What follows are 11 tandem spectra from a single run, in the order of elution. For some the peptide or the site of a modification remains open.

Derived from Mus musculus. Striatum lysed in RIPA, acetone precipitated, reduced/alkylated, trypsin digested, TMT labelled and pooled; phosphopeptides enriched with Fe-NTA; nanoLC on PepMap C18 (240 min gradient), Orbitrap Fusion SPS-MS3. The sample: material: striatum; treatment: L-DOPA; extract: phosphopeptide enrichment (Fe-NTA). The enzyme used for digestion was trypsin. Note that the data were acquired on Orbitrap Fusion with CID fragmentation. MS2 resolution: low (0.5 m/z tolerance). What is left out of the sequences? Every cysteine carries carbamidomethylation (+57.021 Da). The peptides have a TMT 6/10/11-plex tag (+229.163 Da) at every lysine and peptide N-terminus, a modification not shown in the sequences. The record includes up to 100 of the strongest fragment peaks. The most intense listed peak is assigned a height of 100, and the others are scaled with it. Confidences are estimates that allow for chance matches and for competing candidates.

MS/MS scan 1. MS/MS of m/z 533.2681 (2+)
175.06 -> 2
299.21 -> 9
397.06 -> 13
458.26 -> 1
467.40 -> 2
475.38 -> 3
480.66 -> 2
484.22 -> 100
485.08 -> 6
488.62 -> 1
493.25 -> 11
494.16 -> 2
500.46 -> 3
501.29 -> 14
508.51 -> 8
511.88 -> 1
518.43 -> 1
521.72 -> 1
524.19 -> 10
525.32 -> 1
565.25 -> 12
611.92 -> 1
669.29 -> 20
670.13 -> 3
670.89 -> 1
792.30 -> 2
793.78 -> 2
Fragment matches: y1+ = 175.06, y4+ = 501.29, y6+ = 669.29, b1+ = 397.06, b3+ = 565.25, precursor-H3PO4++ = 484.22, precursor-H2O++ = 524.19, y6+ iso1 = 670.13
Assignment: S[Phospho]PAPQTR (0.60)

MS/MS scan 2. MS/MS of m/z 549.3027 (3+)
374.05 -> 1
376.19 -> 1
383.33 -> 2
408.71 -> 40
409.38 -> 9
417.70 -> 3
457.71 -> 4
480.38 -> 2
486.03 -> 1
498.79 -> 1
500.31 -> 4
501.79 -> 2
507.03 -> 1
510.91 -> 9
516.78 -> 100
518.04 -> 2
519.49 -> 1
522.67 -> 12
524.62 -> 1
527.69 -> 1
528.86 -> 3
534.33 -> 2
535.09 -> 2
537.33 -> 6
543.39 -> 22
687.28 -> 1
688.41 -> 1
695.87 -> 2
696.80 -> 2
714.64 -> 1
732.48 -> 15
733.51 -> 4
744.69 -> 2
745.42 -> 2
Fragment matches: b10++ = 522.67
Assignment: GVASRSGAAGLGGGGSR (0.35)

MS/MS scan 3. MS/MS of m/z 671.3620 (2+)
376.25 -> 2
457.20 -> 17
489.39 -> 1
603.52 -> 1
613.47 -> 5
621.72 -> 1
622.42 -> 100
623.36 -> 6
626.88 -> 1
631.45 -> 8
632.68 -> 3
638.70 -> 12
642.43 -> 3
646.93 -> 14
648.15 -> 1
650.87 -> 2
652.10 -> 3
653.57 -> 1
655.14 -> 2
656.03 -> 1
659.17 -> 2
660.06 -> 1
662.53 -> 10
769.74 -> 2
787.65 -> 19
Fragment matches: y1+ = 376.25, y5+ = 787.65, b4+ = 652.10, b3-H3PO4+ = 457.20, precursor-H3PO4++ = 622.42, precursor-H2O++ = 662.53
Assignment: SAS[Phospho]PSNIK (0.65); or S[Phospho]ASPSNIK (0.10)
Same sequence; the site is what is uncertain.

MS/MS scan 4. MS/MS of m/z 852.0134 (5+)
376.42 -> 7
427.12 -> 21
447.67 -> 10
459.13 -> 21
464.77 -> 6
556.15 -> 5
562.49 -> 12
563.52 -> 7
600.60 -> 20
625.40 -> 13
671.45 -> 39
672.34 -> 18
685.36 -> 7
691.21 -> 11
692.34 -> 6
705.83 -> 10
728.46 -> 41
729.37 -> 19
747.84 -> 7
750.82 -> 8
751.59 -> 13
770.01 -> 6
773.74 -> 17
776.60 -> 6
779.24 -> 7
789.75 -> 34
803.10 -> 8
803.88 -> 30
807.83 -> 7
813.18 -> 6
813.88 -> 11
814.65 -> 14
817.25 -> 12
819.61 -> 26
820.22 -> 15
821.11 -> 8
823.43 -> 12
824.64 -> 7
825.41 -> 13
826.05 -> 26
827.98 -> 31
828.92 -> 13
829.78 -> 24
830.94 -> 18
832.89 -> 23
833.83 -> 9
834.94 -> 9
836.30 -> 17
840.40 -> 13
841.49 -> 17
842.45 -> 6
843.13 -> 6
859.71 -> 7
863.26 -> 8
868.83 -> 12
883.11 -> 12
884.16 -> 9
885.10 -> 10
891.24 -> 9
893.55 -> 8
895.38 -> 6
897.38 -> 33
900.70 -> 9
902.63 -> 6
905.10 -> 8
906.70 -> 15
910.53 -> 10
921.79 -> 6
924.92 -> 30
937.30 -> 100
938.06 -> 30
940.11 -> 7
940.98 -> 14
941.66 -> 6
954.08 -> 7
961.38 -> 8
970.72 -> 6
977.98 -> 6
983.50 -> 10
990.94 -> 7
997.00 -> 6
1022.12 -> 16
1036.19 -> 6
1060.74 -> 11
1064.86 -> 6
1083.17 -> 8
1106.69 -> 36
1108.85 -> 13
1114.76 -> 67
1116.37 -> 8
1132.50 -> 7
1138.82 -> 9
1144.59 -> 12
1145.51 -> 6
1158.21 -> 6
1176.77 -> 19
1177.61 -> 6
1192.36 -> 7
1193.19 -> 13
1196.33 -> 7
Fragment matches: y1+ = 376.42, y3+ = 562.49, y5+ = 819.61, y12++ = 937.30, y19+++ = 983.50, b4+ = 600.60, b5+ = 671.45, b6+ = 728.46, b7+ = 825.41, b19-H3PO4++ = 1192.36, precursor-H3PO4^5 = 832.89, b5+ iso1 = 672.34, b6+ iso1 = 729.37
Assignment: VSALAGPSS[Phospho]DDENEEESKPEKEDEPQEDAK (0.45); or VSALAGPS[Phospho]SDDENEEESKPEKEDEPQEDAK (0.35); or VSALAGPSSDDENEEES[Phospho]KPEKEDEPQEDAK (0.10)
Same sequence; the site is what is uncertain.

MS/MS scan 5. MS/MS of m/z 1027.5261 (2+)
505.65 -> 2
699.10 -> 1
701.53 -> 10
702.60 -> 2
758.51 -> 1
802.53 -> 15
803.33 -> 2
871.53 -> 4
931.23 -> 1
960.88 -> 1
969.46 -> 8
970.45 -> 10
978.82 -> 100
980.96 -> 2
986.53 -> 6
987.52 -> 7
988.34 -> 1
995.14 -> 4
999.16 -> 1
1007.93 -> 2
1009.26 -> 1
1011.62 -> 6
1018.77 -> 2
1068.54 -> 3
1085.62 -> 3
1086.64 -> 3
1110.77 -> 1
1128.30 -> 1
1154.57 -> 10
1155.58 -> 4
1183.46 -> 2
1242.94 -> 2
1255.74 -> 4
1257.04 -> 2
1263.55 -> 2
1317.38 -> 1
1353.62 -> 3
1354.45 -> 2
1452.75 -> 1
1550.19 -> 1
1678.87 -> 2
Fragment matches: no assignments
Assignment: unidentified

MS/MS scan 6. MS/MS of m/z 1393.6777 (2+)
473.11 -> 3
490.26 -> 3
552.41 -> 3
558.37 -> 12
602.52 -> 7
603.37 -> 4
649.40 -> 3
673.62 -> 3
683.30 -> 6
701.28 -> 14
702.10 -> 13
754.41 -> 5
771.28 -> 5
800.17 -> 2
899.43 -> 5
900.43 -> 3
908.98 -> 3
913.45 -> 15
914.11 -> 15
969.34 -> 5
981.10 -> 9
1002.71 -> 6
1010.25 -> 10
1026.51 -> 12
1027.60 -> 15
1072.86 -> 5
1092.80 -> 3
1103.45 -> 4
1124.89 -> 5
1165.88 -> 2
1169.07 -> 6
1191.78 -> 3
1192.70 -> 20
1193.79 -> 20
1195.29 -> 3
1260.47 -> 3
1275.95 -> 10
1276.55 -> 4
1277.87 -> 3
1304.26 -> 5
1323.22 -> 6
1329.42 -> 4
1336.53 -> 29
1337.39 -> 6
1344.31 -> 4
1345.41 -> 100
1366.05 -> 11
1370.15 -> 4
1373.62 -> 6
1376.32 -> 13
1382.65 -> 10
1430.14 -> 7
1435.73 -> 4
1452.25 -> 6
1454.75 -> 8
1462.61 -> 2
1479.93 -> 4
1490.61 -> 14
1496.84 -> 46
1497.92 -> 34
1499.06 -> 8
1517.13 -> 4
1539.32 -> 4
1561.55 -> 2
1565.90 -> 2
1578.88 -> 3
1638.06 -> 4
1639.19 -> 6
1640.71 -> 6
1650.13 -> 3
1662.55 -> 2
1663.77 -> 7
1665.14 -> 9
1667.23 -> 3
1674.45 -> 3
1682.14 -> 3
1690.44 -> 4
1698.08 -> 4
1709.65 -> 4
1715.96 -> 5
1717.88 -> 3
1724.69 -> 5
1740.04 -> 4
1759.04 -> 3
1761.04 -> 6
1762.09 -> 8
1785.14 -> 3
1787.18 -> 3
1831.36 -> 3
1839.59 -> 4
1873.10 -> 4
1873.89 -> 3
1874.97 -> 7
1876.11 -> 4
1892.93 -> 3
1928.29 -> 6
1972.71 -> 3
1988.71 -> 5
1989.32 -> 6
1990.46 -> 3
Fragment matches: y15+ = 1496.84, y16+ = 1663.77, y19+ = 1988.71, b5+ = 701.28, b7+ = 913.45, b8+ = 1026.51, y14-NH3+ = 1382.65, y16-H3PO4+ = 1565.90, b5-H2O+ = 683.30, b10-H3PO4+ = 1192.70, a3+ = 473.11, y15+ iso1 = 1497.92
Assignment: AAETVPDLPS[Phospho]PPTEAPAPASNTSTR (0.85)
Bond coverage: 6 of 24

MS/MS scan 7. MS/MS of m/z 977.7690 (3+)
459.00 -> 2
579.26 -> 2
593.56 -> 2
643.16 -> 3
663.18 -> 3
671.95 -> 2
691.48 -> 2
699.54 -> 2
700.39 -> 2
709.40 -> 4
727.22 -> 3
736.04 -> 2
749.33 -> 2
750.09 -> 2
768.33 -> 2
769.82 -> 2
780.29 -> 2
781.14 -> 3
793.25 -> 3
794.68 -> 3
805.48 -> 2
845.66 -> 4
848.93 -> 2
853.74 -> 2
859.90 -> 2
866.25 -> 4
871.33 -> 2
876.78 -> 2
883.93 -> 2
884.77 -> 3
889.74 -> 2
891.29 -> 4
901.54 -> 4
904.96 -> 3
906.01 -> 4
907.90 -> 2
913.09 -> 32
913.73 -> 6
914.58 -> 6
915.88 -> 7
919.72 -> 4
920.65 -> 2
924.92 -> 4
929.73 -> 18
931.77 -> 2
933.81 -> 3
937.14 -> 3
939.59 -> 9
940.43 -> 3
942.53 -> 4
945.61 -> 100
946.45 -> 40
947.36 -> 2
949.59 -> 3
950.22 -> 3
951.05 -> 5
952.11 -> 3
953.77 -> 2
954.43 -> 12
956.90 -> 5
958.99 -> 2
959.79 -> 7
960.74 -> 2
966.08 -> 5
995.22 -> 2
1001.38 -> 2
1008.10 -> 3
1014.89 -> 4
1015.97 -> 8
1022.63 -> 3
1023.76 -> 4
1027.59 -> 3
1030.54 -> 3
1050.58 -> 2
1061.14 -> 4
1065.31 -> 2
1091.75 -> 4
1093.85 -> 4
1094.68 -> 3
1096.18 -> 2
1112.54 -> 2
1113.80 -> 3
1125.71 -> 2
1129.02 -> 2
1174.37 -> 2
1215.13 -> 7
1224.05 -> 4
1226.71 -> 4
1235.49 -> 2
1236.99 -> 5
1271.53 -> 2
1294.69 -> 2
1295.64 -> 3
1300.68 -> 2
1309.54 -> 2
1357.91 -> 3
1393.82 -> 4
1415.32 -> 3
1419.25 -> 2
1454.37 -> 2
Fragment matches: no assignments
Assignment: not identified

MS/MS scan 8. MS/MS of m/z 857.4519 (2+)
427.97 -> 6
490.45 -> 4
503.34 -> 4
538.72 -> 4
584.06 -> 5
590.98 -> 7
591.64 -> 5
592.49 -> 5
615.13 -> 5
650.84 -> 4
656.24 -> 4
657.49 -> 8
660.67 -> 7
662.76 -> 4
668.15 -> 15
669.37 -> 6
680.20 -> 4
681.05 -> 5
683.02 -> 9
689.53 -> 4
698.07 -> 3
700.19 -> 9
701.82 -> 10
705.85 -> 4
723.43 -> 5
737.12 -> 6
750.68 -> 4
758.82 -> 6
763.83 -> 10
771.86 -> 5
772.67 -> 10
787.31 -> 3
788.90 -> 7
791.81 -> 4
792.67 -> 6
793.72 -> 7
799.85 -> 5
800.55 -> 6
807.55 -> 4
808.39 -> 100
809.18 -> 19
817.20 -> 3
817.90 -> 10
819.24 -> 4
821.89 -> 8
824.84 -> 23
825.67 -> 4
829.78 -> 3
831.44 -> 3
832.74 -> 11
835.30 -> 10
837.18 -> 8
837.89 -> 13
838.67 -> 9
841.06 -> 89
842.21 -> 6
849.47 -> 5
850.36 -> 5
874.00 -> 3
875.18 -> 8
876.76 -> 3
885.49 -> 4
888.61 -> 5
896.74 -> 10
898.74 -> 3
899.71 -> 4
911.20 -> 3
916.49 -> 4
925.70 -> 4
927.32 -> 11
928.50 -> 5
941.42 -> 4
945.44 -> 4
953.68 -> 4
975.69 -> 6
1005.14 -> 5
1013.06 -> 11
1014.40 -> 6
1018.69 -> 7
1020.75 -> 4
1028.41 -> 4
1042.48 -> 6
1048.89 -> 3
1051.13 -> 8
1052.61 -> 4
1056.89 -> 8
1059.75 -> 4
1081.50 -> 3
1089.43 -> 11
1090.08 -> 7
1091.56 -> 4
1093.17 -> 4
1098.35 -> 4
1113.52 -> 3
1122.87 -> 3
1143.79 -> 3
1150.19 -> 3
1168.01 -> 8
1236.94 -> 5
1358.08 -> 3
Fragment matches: y4+ = 700.19, y6+ = 927.32, b5+ = 787.31, b7+ = 1014.40, b3-H3PO4+ = 503.34, b7-H3PO4+ = 916.49, precursor-H3PO4++ = 808.39, y6+ iso1 = 928.50
Assignment: FGS[Phospho]ADNIPNLK (0.50)

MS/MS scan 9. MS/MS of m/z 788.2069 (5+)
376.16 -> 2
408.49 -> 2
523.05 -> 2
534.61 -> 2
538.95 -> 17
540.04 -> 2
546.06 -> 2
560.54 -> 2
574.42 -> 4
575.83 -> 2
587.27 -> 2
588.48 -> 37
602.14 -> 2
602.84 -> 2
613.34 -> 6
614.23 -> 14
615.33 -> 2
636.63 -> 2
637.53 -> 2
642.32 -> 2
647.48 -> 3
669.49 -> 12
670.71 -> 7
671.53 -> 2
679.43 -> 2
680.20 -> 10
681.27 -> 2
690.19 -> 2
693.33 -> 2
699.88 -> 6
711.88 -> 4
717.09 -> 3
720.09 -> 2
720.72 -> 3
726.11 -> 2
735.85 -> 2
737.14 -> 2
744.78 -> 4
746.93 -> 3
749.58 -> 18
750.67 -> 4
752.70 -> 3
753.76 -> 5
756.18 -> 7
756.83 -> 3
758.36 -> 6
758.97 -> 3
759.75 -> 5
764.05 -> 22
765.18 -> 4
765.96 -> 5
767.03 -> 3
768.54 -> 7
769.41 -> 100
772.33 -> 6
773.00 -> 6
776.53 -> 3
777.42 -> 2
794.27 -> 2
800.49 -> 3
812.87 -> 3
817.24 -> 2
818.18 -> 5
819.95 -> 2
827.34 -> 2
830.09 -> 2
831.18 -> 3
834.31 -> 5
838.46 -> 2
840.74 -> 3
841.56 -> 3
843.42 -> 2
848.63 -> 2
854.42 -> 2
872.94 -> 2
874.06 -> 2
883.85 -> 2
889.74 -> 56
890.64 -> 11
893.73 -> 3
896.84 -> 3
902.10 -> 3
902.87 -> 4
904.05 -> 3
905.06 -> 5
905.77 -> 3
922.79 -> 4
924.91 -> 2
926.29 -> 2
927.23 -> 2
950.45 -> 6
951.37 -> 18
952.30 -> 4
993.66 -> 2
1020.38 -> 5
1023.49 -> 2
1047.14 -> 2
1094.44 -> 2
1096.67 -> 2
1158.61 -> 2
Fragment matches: no assignments
Assignment: unidentified

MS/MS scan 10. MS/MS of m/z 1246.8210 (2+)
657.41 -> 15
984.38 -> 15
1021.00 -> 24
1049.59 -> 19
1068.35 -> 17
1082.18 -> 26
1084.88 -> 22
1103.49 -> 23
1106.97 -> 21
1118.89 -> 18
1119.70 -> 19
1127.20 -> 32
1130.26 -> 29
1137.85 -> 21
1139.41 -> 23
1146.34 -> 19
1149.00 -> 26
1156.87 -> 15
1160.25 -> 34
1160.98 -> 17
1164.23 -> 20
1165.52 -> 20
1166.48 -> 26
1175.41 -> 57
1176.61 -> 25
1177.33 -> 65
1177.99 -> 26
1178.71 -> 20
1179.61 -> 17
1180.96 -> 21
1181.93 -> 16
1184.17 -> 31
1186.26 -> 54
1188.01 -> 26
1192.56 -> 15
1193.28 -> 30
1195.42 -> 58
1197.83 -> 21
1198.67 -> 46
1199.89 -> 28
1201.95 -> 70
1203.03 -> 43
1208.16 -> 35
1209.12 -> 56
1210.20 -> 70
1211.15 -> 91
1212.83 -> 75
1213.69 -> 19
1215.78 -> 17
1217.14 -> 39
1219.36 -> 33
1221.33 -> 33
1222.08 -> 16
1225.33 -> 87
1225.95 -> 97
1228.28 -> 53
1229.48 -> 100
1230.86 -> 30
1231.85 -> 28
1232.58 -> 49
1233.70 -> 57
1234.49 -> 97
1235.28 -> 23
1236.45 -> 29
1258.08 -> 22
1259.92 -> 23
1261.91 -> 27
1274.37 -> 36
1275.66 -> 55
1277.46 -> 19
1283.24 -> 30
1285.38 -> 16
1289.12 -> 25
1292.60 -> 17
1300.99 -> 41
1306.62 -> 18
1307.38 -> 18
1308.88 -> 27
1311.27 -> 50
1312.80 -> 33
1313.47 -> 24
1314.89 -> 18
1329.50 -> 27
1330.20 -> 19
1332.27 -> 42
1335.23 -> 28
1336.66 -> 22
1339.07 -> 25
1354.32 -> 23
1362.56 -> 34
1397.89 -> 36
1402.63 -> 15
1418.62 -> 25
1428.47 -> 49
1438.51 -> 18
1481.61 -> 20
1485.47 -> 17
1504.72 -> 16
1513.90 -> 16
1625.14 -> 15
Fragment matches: no assignments
Assignment: unidentified

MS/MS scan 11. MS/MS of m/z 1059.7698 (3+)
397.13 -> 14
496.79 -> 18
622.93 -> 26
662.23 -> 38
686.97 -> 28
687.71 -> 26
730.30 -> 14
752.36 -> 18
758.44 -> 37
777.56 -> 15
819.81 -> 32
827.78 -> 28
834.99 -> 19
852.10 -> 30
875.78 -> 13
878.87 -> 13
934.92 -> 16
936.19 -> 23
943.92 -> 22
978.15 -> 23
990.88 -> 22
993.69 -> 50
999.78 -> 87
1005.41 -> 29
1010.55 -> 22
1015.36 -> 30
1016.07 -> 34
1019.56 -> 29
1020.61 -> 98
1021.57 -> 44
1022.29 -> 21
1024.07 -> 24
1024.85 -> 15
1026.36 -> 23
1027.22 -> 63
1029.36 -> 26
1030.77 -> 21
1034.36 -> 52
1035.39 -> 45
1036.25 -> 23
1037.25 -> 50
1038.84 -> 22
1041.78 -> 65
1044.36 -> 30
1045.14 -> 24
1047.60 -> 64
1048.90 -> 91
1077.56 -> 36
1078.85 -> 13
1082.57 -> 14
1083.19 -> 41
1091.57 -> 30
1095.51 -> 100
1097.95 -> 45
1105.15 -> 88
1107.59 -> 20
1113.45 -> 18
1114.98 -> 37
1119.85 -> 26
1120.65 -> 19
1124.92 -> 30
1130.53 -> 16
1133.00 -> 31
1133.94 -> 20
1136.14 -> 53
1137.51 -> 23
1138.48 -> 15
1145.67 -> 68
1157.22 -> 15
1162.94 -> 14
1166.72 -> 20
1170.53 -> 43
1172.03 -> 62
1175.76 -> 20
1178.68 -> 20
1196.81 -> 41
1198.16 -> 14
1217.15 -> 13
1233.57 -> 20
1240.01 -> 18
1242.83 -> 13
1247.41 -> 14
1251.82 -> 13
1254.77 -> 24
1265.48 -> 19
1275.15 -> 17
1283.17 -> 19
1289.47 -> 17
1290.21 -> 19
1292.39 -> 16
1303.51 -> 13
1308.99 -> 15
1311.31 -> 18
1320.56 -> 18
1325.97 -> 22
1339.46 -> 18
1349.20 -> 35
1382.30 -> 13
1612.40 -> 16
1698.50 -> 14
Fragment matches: no assignments
Assignment: no peptide assigned